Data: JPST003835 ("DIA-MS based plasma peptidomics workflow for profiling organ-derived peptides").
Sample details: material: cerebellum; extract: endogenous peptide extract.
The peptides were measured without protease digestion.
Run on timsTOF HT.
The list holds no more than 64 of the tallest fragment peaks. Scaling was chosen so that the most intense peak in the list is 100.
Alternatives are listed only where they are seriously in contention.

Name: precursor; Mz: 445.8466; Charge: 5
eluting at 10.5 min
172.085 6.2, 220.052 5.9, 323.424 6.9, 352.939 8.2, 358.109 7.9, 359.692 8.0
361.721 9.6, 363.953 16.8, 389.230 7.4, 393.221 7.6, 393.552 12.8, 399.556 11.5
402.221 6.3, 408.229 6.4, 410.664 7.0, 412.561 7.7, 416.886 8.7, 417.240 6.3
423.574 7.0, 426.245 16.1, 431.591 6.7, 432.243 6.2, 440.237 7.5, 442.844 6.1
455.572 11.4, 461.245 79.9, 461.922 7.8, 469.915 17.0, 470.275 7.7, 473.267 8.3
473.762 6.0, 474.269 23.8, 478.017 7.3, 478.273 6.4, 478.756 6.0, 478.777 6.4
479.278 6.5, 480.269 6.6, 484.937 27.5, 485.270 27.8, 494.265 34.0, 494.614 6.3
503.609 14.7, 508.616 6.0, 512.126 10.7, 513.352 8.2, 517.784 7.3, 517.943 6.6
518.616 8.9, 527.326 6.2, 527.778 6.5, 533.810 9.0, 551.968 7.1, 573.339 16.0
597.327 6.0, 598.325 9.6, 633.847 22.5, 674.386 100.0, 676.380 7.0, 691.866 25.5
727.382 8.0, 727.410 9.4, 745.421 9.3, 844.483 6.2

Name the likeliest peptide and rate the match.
{"RRPSPKESKEADVATVRLGE": 0.99}

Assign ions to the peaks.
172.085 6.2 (?), 220.052 5.9 (?), 323.424 6.9 (?), 352.939 8.2 (?), 358.109 7.9 (?), 359.692 8.0 (?)
361.721 9.6 (b(6)^2), 363.953 16.8 (?), 389.230 7.4 (?), 393.221 7.6 (?), 393.552 12.8 (?), 399.556 11.5 (?)
402.221 6.3 (?), 408.229 6.4 (?), 410.664 7.0 (?), 412.561 7.7 (?), 416.886 8.7 (?), 417.240 6.3 (b(7)-H2O^2)
423.574 7.0 (?), 426.245 16.1 (b(7)^2), 431.591 6.7 (?), 432.243 6.2 (?), 440.237 7.5 (?), 442.844 6.1 (?)
455.572 11.4 (?), 461.245 79.9 (b(12)^3), 461.922 7.8 (?), 469.915 17.0 (?), 470.275 7.7 (?), 473.267 8.3 (?)
473.762 6.0 (?), 474.269 23.8 (y(4)), 478.017 7.3 (?), 478.273 6.4 (?), 478.756 6.0 (?), 478.777 6.4 (?)
479.278 6.5 (b(4)-H2O), 480.269 6.6 (y(9)^2), 484.937 27.5 (?), 485.270 27.8 (?), 494.265 34.0 (b(13)^3), 494.614 6.3 (?)
503.609 14.7 (?), 508.616 6.0 (?), 512.126 10.7 (?), 513.352 8.2 (?), 517.784 7.3 (?), 517.943 6.6 (b(14)^3)
518.616 8.9 (?), 527.326 6.2 (?), 527.778 6.5 (?), 533.810 9.0 (b(9)^2), 551.968 7.1 (?), 573.339 16.0 (y(5))
597.327 6.0 (?), 598.325 9.6 (b(10)^2), 633.847 22.5 (b(11)^2), 674.386 100.0 (y(6)), 676.380 7.0 (?), 691.866 25.5 (?)
727.382 8.0 (?), 727.410 9.4 (y(7)-H2O), 745.421 9.3 (y(7)), 844.483 6.2 (y(8))